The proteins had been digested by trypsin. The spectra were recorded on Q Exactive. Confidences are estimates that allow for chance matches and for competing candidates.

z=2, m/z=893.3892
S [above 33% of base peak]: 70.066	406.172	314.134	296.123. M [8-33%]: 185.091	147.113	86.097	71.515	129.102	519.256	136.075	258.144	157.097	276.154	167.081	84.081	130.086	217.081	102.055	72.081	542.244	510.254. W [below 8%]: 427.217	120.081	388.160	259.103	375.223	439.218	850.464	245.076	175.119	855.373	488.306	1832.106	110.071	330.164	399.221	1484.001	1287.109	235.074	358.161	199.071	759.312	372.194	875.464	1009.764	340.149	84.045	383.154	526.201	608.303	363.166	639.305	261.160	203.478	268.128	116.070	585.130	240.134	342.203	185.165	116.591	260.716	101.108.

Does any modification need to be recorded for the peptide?
Yes, it is modified: oxidation on M8.

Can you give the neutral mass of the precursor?
The m/z less the proton mass (1.00728), all multiplied by 2, is 1784.764 Da.

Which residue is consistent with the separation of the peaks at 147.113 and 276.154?
Gap of 129.041 observed, consistent with residue mass 129.043 for glutamate (E).

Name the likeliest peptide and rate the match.
#1 PSELDELM(ox)SEEAYEK (prob. 0.99)

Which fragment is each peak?
70.066 → P immonium
314.134 → b3+
296.123 → b3-H2O+
185.091 → b2+
147.113 → y1+
86.097 → L/I immonium
129.102 → y1-H2O+
136.075 → Y immonium
258.144 → y2-H2O+
157.097 → a2+
276.154 → y2+
167.081 → b2-H2O+
84.081 → K-NH3 immonium
130.086 → y1-NH3+
217.081 → internal SE
102.055 → E immonium
542.244 → b5+
510.254 → y4+
427.217 → b4+
439.218 → y3+
245.076 → internal DE
855.373 → y7+
330.164 → internal SEL
399.221 → a4+
235.074 → internal M(ox)S
358.161 → internal ELD
199.071 → internal SE-H2O
340.149 → internal ELD-H2O
84.045 → E-H2O immonium
101.108 → K immonium

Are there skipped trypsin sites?
None were missed.